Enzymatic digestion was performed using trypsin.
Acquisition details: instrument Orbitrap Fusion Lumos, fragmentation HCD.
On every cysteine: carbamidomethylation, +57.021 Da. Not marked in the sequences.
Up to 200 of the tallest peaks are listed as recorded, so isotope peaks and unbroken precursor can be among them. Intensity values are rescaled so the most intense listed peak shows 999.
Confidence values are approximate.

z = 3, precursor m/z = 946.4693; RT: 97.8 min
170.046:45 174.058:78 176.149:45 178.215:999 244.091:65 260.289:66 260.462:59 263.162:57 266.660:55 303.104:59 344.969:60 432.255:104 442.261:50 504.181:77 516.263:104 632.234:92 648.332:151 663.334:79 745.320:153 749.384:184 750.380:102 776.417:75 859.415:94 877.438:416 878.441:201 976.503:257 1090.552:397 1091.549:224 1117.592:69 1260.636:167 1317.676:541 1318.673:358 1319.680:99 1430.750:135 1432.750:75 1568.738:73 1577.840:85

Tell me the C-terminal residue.
R (arginine).

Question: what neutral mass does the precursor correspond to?
2836.386 Da, from (m/z − 1.00728) × 3.

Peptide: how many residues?
24 residues in total.

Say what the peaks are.
174.058 → b1
244.091 → EN internal
303.104 → b2
432.255 → y4
504.181 → b4
516.263 → LCK(+114.04) internal
632.234 → b5
648.332 → y6
745.320 → b6
749.384 → y7
750.380 → y7+i
859.415 → y8-H2O
877.438 → y8
878.441 → y8+i
976.503 → y9
1090.552 → y10
1091.549 → y10+i
1260.636 → y12
1317.676 → y13
1318.673 → y13+i
1319.680 → y13+2i
1430.750 → y14
1577.840 → y15

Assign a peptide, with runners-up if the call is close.
(+42.01)-MENSQLCK(+114.04)LFIGGLNVQTSESGLR
Reliability: 0.99

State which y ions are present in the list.
y4, y6, y7, y8, y9, y10, y12, y13, y14 and y15.

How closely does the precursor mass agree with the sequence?
The theoretical value, m/z 946.4689, yields a relative error of +0.5 ppm.

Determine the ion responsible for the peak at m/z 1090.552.
The ion observed at m/z 1090.552 is y10. It represents the last 10 residues (NVQTSESGLR), charge 1+.

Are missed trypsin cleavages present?
There are none.